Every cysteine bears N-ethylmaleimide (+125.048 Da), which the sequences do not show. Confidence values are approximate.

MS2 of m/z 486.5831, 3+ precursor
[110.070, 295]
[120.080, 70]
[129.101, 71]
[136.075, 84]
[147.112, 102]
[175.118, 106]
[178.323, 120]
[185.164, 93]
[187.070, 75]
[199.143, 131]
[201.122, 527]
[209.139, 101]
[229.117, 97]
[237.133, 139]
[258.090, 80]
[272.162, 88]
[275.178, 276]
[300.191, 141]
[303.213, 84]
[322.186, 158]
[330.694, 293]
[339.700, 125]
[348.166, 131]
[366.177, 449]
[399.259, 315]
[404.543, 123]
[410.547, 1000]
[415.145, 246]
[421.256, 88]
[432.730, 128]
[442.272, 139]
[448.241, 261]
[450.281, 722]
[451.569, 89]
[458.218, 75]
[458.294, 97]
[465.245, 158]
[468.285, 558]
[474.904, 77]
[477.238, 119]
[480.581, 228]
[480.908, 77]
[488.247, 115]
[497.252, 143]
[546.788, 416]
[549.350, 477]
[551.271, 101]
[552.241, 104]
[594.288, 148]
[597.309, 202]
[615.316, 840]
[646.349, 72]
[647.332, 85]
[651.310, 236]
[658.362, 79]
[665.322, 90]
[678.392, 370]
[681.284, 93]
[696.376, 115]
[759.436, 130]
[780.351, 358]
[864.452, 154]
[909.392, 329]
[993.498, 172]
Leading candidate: DLHVEGEEVFRK
Confidence: 0.99
Elemental formula: C64H100N18O21
Error: -2.4 ppm
Matched intensity: 70%
Explained peaks:
| m/z | ion |
|---|---|
| 110.070 | immonium H |
| 120.080 | immonium F |
| 129.101 | y1-H2O |
| 147.112 | y1 |
| 187.070 | EG internal |
| 201.122 | a2 |
| 209.139 | HV-CO internal |
| 229.117 | b2 |
| 237.133 | HV internal |
| 275.178 | y4++ |
| 303.213 | y2 |
| 330.694 | y5-H2O++ |
| 339.700 | y5++ |
| 348.166 | b3-H2O |
| 366.177 | b3 |
| 410.547 | y10+++ |
| 432.730 | y7++ |
| 448.241 | y11+++ |
| 450.281 | y3 |
| 465.245 | b4 |
| 480.581 | parent-H2O+++ |
| 480.908 | parent-NH3+++ |
| 488.247 | y8-H2O++ |
| 497.252 | y8++ |
| 546.788 | y9++ |
| 549.350 | y4 |
| 594.288 | b5 |
| 615.316 | y10++ |
| 651.310 | b6 |
| 678.392 | y5 |
| 780.351 | b7 |
| 864.452 | y7 |
| 909.392 | b8 |
| 993.498 | y8 |

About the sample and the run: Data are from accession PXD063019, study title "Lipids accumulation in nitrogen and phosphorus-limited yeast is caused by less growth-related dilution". The study's record names Yarrowia lipolytica and Rhodotorula toruloides. The sample: strain: IFO0880; material: cells; method: label-free data-dependent acquisition, Orbitrap Fusion Lumos. Enzyme used for proteolysis: trypsin. Fragmentation was done with HCD.